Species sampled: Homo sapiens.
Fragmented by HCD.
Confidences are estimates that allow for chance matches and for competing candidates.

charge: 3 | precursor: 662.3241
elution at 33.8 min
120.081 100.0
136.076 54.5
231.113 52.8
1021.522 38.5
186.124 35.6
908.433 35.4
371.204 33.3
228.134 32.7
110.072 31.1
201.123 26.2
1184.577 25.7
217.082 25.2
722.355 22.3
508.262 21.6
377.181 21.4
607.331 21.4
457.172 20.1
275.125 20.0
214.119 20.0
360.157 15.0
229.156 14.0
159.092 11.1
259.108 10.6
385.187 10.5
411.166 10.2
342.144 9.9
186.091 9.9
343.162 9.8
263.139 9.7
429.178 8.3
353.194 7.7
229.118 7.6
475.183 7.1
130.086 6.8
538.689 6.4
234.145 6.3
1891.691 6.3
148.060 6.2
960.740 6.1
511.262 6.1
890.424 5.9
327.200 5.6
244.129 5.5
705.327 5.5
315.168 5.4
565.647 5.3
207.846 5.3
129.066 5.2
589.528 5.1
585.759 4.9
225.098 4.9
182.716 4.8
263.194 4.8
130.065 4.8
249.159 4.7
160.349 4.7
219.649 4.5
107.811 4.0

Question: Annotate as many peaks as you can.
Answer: [(234.145, "y2 +SK"), (371.204, "y3 +H"), (508.262, "y4 +H"), (607.331, "y5 +V"), (722.355, "y6 +D"), (908.433, "y7 +W"), (1021.522, "y8 +L"), (511.262, "y8^2"), (1184.577, "y9 +Y"), (259.108, "b2 +[-17.0265]-QF"), (360.157, "b3 +T"), (475.183, "b4 +D"), (130.086, "y1-17"), (353.194, "y3-18"), (705.327, "y6-17"), (890.424, "y7-18"), (342.144, "b3-18"), (457.172, "b4-18"), (231.113, "a2"), (186.124, "int. NV-28"), (201.123, "int. DL-28"), (214.119, "int. NV"), (217.082, "int. TD"), (225.098, "int. HS"), (228.134, "int. LN"), (229.118, "int. DL"), (263.139, "int. VY"), (275.125, "int. HH"), (327.200, "int. LNV"), (343.162, "int. DLN"), (377.181, "int. NVY"), (110.072, "H immonium"), (120.081, "F immonium"), (136.076, "Y immonium"), (159.092, "W immonium")]

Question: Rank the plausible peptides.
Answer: [-17.0265]-QFTDLNVYLWDVHHSK (prob. 99%)

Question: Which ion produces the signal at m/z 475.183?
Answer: m/z 475.183, ion b4, the first 4 residues (QFTD), charge 1+.